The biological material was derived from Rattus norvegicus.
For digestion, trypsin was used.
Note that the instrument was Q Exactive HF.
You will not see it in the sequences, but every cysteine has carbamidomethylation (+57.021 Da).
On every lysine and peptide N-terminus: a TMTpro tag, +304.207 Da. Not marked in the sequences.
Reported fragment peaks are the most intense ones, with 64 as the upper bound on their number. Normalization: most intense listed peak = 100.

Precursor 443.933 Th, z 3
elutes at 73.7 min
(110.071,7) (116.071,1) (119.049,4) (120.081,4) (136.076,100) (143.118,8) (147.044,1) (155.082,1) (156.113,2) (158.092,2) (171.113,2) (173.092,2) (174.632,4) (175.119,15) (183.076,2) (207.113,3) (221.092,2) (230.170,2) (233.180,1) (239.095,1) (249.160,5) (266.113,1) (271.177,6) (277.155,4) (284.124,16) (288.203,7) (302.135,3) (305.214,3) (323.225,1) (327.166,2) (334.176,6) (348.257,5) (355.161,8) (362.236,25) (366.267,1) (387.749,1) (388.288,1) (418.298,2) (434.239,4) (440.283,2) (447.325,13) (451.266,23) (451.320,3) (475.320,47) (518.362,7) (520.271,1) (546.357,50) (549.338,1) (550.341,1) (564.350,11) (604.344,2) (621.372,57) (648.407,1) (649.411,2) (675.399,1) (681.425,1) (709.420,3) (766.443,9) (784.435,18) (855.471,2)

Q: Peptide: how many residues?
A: 9 residues long.

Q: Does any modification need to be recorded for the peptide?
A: No, none to report.

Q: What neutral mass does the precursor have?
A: The m/z less the proton mass (1.00728), all multiplied by 3, is 1328.777 Da.

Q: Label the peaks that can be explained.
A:
136.08: imm(Y)
143.12: GL-CO internal
158.09: y1-NH3
171.11: GL internal
175.12: y1
221.09: YG internal
249.16: LY-CO internal
271.18: y2-NH3
277.16: LY internal
288.20: y2
305.21: intact tag
334.18: YGL internal
362.24: b1
434.24: y3-NH3
447.33: a2
451.27: y3
475.32: b2
518.36: a3
546.36: b3
564.35: y4
604.34: y5-NH3
621.37: y5
681.43: a4
709.42: b4
766.44: b5
784.44: y6
855.47: y7

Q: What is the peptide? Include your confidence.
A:
1. GLAYGLYLR, firm

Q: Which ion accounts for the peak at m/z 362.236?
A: The peak at m/z 362.236 comes from b1, that is, the first residue (G), charge 1+.